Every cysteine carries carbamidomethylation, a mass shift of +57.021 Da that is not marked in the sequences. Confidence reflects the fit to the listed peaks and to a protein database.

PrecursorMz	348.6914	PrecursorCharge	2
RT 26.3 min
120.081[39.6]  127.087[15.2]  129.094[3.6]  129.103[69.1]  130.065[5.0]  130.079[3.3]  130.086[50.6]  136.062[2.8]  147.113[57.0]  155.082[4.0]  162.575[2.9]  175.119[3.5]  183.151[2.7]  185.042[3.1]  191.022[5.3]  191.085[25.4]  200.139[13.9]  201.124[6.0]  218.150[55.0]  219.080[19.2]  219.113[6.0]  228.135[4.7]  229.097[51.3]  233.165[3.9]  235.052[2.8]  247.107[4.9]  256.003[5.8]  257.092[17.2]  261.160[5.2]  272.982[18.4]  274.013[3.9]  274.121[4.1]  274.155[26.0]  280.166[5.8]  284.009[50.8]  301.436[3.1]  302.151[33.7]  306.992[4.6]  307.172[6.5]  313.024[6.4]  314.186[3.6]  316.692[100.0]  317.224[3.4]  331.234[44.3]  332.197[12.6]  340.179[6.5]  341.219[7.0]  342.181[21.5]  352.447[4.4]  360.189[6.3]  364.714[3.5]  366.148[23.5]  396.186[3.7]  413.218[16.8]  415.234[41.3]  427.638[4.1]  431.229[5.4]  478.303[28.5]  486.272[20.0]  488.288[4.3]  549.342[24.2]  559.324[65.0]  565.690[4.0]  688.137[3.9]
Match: M(ox)AFLAK
Estimated probability: 0.80
Lower-ranked matches: M(ox)AFIAK (0.20)
I/L variants: identical fragment masses.
Peak labels under the best match:
imm(F): 120.081
y1-H2O: 129.103
y1-NH3: 130.086
y1: 147.113
b2-CH4SO: 155.082
a2: 191.085
y2-H2O: 200.139
y2-NH3: 201.124
y2: 218.150
b2: 219.080
b3-CH4SO: 302.151
p-CH4SO²⁺: 316.692
y3: 331.234
int. AFL: 332.197
p-NH3²⁺: 340.179
b3: 366.148
b4-CH4SO: 415.234
y4: 478.303
b5-CH4SO: 486.272
y5: 549.342

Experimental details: The sample analysed here came from Homo sapiens. Proteolysis was carried out with trypsin. MS2 fragmentation method: HCD.